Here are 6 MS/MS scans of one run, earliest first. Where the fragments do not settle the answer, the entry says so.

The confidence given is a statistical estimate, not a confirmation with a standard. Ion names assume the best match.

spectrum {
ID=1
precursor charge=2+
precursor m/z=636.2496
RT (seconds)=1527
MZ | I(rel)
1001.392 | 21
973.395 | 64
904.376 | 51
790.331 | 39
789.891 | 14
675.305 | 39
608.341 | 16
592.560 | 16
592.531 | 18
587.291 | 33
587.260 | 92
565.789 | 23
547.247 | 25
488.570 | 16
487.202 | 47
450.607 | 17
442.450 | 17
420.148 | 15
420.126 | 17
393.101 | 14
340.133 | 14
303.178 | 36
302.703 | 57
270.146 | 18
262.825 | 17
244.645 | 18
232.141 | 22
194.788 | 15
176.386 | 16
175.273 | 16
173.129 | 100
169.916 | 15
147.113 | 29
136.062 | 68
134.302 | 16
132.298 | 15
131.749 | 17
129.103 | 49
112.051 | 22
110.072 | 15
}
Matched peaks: y2 = 232.14; y3 = 303.18; y5 = 547.25; y6 = 675.31; y7 = 790.33; y9 = 904.38; y10-H3PO4 = 973.40; y10-H3PO4 2+ = 487.20; b3-H3PO4 = 270.15; a2 = 173.13; precursor-H3PO4 2+ = 587.26
Candidates, best first:
1. SLS[+79.9663]GGDQEDAGR (prob. 0.98)
Calculated mass: 1270.4827 Da; Precursor mass error: +1.5 ppm; Bond coverage: 6 of 11; Residues the ladder does not order: S1-S3, E8-D9, G11-R12

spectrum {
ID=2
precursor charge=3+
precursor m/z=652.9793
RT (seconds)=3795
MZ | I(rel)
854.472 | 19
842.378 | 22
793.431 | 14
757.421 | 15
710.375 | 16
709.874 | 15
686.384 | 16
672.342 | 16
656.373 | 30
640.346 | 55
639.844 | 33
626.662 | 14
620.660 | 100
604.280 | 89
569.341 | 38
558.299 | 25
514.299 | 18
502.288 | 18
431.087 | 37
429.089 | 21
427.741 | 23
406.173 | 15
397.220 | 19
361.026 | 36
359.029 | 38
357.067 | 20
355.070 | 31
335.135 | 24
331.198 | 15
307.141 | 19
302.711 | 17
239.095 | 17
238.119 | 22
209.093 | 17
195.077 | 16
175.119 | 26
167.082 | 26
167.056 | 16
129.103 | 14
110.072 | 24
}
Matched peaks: y1 = 175.12; y5 = 569.34; y6 = 656.37; y7 = 793.43; y7 2+ = 397.22; y9 2+ = 502.29; y12 2+ = 639.84; imm. H = 110.07; y12 2+ 13C = 640.35
Candidates, best first:
1. EGS[+79.9663]PARSSTPLHSPSPIR via the M+1 peak (prob. 0.65)
2. EGSPARSST[+79.9663]PLHSPSPIR via the M+1 peak (prob. 0.05)
3. anything else (prob. 0.30)
These differ only in where the modification sits.

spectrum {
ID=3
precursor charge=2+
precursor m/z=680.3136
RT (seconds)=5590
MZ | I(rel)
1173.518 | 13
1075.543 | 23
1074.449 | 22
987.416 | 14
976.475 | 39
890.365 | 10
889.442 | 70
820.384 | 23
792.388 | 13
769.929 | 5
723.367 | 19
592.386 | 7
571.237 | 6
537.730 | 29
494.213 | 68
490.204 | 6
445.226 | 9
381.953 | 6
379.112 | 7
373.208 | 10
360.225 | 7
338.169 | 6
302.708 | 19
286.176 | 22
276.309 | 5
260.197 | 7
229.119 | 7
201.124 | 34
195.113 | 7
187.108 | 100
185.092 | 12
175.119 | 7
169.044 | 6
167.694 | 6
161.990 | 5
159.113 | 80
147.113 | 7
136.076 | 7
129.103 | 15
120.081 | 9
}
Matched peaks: y1 = 147.11; y3 = 360.23; y6 = 723.37; y7 = 890.37; y8 = 987.42; y8 2+ = 494.21; y9 = 1074.45; y9 2+ = 537.73; y10 = 1173.52; b2 = 187.11; b3 = 286.18; b4 = 373.21; y1-H2O = 129.10; y7-H3PO4 = 792.39; y8-H3PO4 = 889.44; y8-H3PO4 2+ = 445.23; y9-H3PO4 = 976.48; y10-H3PO4 = 1075.54; a2 = 159.11; int SP = 185.09; imm. F = 120.08
Candidates, best first:
1. SVVSPS[+79.9663]SFENVK (prob. 0.95)
Calculated mass: 1358.6119 Da; Precursor mass error: +0.5 ppm; Bond coverage: 7 of 11; Residues the ladder does not order: S1-V2, S7-E9, N10-V11

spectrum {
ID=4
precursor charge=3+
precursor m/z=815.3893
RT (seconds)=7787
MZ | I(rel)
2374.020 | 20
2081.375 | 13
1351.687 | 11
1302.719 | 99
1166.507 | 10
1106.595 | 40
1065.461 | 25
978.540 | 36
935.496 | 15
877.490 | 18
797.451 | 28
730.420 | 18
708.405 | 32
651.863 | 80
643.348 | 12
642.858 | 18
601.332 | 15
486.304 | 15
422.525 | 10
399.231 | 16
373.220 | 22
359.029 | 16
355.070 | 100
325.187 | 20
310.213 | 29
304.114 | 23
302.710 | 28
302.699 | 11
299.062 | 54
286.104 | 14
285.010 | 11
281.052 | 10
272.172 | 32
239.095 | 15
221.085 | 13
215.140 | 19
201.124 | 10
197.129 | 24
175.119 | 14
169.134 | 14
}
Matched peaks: y1 = 175.12; y2 = 272.17; y3 = 373.22; y4 = 486.30; y5 = 601.33; y7 = 797.45; y7 2+ = 399.23; y10 = 1166.51; b3 = 304.11; b3-H2O = 286.10
Candidates, best first:
1. SSEVSLTSSVTSLDSS[+79.9663]PVDLTPR (prob. 0.55)
2. SSEVSLTSSVTSLDS[+79.9663]SPVDLTPR (prob. 0.30)
3. anything else (prob. 0.15)
These differ only in where the modification sits.

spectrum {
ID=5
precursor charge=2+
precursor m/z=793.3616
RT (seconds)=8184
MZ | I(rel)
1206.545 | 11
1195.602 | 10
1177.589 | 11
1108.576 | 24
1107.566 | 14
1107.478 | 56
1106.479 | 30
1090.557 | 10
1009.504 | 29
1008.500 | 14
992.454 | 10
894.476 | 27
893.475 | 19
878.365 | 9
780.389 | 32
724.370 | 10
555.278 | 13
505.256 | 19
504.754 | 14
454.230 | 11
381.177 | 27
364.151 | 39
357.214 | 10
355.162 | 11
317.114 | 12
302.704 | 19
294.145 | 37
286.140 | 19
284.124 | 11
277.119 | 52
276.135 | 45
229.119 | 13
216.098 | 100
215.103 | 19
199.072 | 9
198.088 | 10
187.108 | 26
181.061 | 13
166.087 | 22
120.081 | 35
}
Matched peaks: y1 = 166.09; y2 = 294.15; y3 = 381.18; b3 = 286.14; b8 = 878.37; b10 = 1106.48; y2-H2O = 276.14; y2-NH3 = 277.12; y3-NH3 = 364.15; b5-H3PO4 = 454.23; b8-H3PO4 = 780.39; b9-H3PO4 = 893.48; b10-H3PO4 = 1008.50; b11-H3PO4 = 1107.57; int VS = 187.11; int SQ-H2O = 198.09; int DV = 215.10; int SQ = 216.10; int ID = 229.12; int PTQID = 555.28; imm. F = 120.08
Candidates, best first:
1. LGDVS[+79.9663]PTQIDVSQF (prob. 0.90)
2. LGDVSPT[+79.9663]QIDVSQF (prob. 0.05)
These differ only in where the modification sits.
Calculated mass: 1584.7073 Da; Precursor mass error: +0.9 ppm; Bond coverage: 6 of 13; Residues the ladder does not order: L1-D3, V4-Q8, I9-D10

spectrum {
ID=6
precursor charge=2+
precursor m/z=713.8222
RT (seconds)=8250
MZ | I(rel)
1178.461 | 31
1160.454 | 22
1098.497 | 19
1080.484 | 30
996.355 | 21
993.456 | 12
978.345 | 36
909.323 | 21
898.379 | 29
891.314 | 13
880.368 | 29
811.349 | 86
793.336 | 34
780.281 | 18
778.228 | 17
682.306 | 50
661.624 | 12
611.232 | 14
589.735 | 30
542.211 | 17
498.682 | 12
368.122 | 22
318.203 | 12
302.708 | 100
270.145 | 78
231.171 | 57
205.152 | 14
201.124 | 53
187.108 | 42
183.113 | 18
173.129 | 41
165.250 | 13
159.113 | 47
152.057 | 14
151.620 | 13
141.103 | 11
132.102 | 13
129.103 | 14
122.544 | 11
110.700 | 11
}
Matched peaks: y1 = 132.10; y2 = 231.17; y3 = 318.20; b2 = 201.12; b3 = 368.12; b7 = 780.28; b8 = 909.32; b9 = 996.36; b2-H2O = 183.11; b3-H3PO4 = 270.15; b7-H3PO4 = 682.31; b8-H3PO4 = 811.35; b8-H2O = 891.31; b9-H3PO4 = 898.38; b9-H2O = 978.35; b11-H3PO4 = 1098.50; b11-H2O = 1178.46; a2 = 173.13; int SV-CO = 159.11; int SV = 187.11; int PEDAE = 542.21
Candidates, best first:
1. SLS[+79.9663]PEDAESLSVL (prob. 0.90)
2. S[+79.9663]LSPEDAESLSVL (prob. 0.05)
These differ only in where the modification sits.
Calculated mass: 1425.6276 Da; Precursor mass error: +1.6 ppm; Bond coverage: 8 of 12; Residues the ladder does not order: S1-L2, P4-A7

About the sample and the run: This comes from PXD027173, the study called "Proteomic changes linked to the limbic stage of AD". Organism(s): Homo sapiens. Cryostat sections lysed in SDS/DTT, alkylated, ethanol precipitated; lysines chemically acetylated with NAS-d3 for global/acetylome, or Fe(III)-IMAC phosphopeptide enrichment; tryptic digestion; nanoLC C18 on Q Exactive HF-X, top20 or top15 DDA. Recorded for this sample: material: brain tissue, hippocampal formation; clinical group: Alzheimer's disease (Braak stage III-IV); extract: Fe(III)-IMAC phosphopeptide enrichment. Digestion was done with trypsin. Spectra were acquired by HCD fragmentation.